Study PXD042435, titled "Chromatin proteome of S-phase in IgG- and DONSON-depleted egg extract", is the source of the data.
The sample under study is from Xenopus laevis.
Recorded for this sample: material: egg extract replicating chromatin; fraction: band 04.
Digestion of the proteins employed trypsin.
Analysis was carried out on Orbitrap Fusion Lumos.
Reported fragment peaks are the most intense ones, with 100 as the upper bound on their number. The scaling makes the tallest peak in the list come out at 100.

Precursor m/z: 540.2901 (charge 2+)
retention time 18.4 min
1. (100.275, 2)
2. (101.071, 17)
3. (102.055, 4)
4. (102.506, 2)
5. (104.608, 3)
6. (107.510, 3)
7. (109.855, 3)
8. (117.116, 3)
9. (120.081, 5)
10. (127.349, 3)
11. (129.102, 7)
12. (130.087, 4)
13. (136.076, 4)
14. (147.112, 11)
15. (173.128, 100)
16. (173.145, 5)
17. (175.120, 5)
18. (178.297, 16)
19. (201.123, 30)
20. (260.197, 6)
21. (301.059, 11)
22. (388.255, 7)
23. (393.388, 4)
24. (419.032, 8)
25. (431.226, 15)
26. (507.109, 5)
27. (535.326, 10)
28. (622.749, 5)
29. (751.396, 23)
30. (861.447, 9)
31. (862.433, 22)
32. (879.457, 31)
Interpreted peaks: 147.11 y1 +K, 260.20 y2 +L, 388.26 y3 +Q, 535.33 y4 +F, 751.40 y6 +SE, 879.46 y7 +Q, 201.12 b2 +TV, 129.10 y1-H2O, 130.09 y1-NH3, 861.45 y7-H2O, 862.43 y7-NH3, 431.23 y7-H2O²⁺, 173.13 a2, 101.07 Imm-Q, 102.06 Imm-E, 120.08 Imm-F
Best match: TVQSEFQLK - 0.99
Modified residues: none; Chemical formula: C48H78N12O16; Calculated monoisotopic mass: 1078.5659 Da; Cleavages seen: 6 of 8; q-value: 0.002; Observed mass: 1078.566 Da